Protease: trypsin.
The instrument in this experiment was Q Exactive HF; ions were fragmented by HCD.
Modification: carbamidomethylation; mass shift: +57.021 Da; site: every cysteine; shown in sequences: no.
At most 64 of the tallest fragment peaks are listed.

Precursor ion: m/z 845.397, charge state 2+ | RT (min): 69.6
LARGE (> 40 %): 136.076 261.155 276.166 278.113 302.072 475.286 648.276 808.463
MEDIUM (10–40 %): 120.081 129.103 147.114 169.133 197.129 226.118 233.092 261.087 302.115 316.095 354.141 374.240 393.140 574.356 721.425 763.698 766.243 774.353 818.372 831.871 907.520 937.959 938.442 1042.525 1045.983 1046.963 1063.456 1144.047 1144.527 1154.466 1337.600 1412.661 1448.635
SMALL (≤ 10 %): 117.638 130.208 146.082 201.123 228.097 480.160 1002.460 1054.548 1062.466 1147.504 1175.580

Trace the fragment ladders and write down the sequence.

The precursor ion (m/z 845.397, charge 2+) has a neutral mass of 1688.779 Da.

y series (read from the C-terminus; start 19.018, water plus a proton):
y1 147.114: +128.096 = K
y2 261.155: +114.041 = N
y3 374.240: +113.085 = L/I
y4 475.286: +101.046 = T
y5 574.356: +99.070 = V
y6 721.425: +147.069 = F
y7 808.463: +87.038 = S
y8 907.520: +99.057 = V
y9 1054.548: +147.028 = M(+15.99)
y? 1412.661: +358.113 = a stretch that the mass alone does not identify
Step from the last y ion to MH+: 277.13 = tentatively N + Y, order unknown

From the N-terminus, the b series, with one proton (1.007) as its origin:
b2 278.113: +277.106 = tentatively N + Y, order unknown
b3 393.140: +115.027 = D

Given the precursor mass, the b ion at 393.140 and the y ion at 1054.548 break bonds that are 243.11 apart: tentatively D + K, or G + W, order unknown

Together the steps give (277.106 Da)D(243.11 Da)M[+15.9949]VSFVTLNK, with each open stretch written as its mass. L is written for L/I.

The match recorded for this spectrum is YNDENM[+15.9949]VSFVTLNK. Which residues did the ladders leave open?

The gap of 277.106 is YN, calculated 277.106.
The gap of 243.11 is EN, calculated 243.086.
Whole peptide: calculated 1688.772 Da, measured 1688.779.

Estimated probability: 99%
Matched peaks: 147.114 is y1, 261.155 is y2, 374.240 is y3, 475.286 is y4, 574.356 is y5, 721.425 is y6, 808.463 is y7, 907.520 is y8, 1054.548 is y9, 1412.661 is y12, 278.113 is b2, 393.140 is b3, 129.103 is y1-H2O, 261.087 is b2-NH3, 766.243 is b6-NH3, 201.123 is int. VT, 120.081 is imm. F, 136.076 is imm. Y